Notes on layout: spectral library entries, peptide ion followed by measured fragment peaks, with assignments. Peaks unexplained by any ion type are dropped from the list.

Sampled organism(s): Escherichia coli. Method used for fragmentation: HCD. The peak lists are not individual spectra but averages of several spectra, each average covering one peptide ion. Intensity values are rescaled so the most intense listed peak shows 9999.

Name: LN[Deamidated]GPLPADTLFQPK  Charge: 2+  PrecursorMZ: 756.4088
120.081=5515 = Imm-F
129.102=5646 = y1-H2O
130.086=832 = y1-NH3
147.113=1674 = y1
201.123=1799 = a2
226.155=773 = y2-H2O
229.119=825 = b2
244.166=4080 = y2
258.146=540 = a3
268.167=517 = int. GPL
270.108=2209 = int. N[Deamidated]GP
284.125=829 = int. PAD
286.141=554 = b3
354.212=792 = y3-H2O
355.198=3268 = y3-NH3
365.182=809 = b4-H2O
372.225=1095 = y3
383.193=3596 = b4
468.283=4402 = a5
496.278=1654 = b5
508.775=2712 = y9++
519.295=829 = y4
645.323=789 = int. PADTLF
733.427=1371 = y6
747.398=974 = p-H2O++
848.453=990 = y7
919.487=851 = y8
999.518=795 = y9-NH3
1016.541=9999 = y9
1129.617=764 = y10
How sure: 99%

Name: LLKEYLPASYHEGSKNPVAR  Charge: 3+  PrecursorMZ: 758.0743
169.098=740 = int. PA
175.120=2125 = y1
199.182=5174 = a2
227.177=1499 = b2
240.135=1721 = int. KE-H2O
242.188=1757 = int. LK
246.157=459 = y2
249.161=676 = int. YL-CO
256.130=816 = int. PAS
258.146=1176 = int. KE
265.120=818 = int. EY-CO
277.156=427 = int. YL
293.115=1570 = int. EY
355.273=877 = b3
371.232=857 = int. LKE
406.199=776 = int. EYL
421.210=640 = int. KEY
442.280=2073 = y4
466.305=1043 = b4-H2O
479.262=435 = y9++
484.316=3840 = b4
547.792=2453 = y10++
556.248=631 = int. PASYH
619.385=500 = a5
629.323=944 = y11++
647.380=1600 = b5
672.840=1831 = y12++
682.689=8370 = y18+++
684.419=746 = y6
685.298=904 = int. PASYHE
708.361=1017 = y13++
720.385=1243 = y19+++
722.877=400 = b12++
732.470=419 = a6
747.879=1223 = y14-H2O++
748.379=1388 = y14-NH3++
752.072=841 = p-H2O+++
760.466=1989 = b6
771.450=846 = y7
804.422=603 = y15-H2O++
813.428=5994 = y15++
828.474=5761 = y8
886.452=576 = y16-NH3++
894.960=7980 = y16++
950.478=2289 = y17-H2O++
957.517=4462 = y9
959.486=9999 = y17++
1015.022=443 = y18-NH3++
1023.529=5239 = y18++
1094.576=3125 = y10
1257.641=910 = y11
1344.673=877 = y12
1415.710=583 = y13
1512.767=3046 = y14
How sure: 99%

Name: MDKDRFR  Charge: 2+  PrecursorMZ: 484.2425
84.082=1206 = Imm-K-NH3
88.040=161 = Imm-D
104.054=1829 = Imm-M
112.088=629 = Imm-R-NH3
120.081=124 = Imm-F
157.109=139 = y1-H2O
158.093=187 = y1-NH3
175.120=2020 = y1
219.081=297 = a2
247.076=309 = b2
297.163=282 = y4++
322.188=609 = y2
352.205=302 = y5-H2O++
352.696=1075 = y5-NH3++
361.210=9999 = y5++
410.210=752 = y6-NH3++
418.724=608 = y6++
461.264=193 = y3-NH3
475.239=1216 = p-H2O++
475.732=2516 = p-NH3++
478.291=732 = y3
490.199=510 = b4
576.291=524 = y4-NH3
646.301=195 = b5
704.386=219 = y5-NH3
819.415=150 = y6-NH3
How sure: 99%

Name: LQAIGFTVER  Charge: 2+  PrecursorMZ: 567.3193
84.045=378 = Imm-E-H2O
86.097=9999 = Imm-L/I
101.072=407 = Imm-Q
102.055=328 = Imm-E
112.087=156 = Imm-R-NH3
120.081=1034 = Imm-F
143.118=1216 = int. IG-CO
157.134=491 = int. AI-CO
158.093=249 = y1-NH3
171.113=884 = int. IG
172.108=186 = int. QA-CO
173.129=254 = int. TV-CO
175.119=1969 = y1
183.113=286 = int. TV-H2O
185.129=254 = int. AI
200.103=360 = int. QA
201.124=776 = int. TV
214.155=378 = a2
225.124=1472 = b2-NH3
229.118=294 = int. VE
242.150=5087 = b2
287.136=272 = y2-NH3
288.135=195 = int. GFT-H2O
295.177=148 = b3-H2O
296.161=398 = b3-NH3
304.162=204 = y2
306.145=211 = int. GFT
313.187=2910 = b3
386.204=148 = y3-NH3
403.231=206 = y3
501.773=697 = y9-H2O++
504.278=691 = y4
651.347=680 = y5
708.368=4638 = y6
821.452=2607 = y7
874.476=139 = y8-H2O
875.467=163 = y8-NH3
892.489=7177 = y8
1003.522=714 = y9-NH3
1020.547=263 = y9
How sure: 99%

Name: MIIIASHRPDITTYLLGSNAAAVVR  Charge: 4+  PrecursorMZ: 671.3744
104.053=1145 = Imm-M
110.072=5407 = Imm-H
136.076=8425 = Imm-Y
175.119=4047 = y1
217.137=2548 = a2
245.132=2104 = b2
274.188=1285 = y2
373.256=1915 = y3
413.731=969 = y9-H2O++
444.293=6125 = y4
515.330=9163 = y5
586.368=3936 = y6
716.397=2541 = b13-H2O++
725.404=3042 = b13++
725.896=2747 = b13++ M+1
787.443=2053 = y8
797.927=4257 = b14-H2O++
798.427=4627 = b14-H2O++ M+1
806.927=6861 = b14++
807.429=8335 = b14++ M+1
826.446=1645 = y9-H2O
827.439=2809 = y9-NH3
844.465=5604 = y9
863.472=7534 = b15++
863.973=9999 = b15++ M+1
920.019=1066 = b16++
920.516=1958 = b16++ M+1
940.523=1558 = y10-NH3
How sure: 99%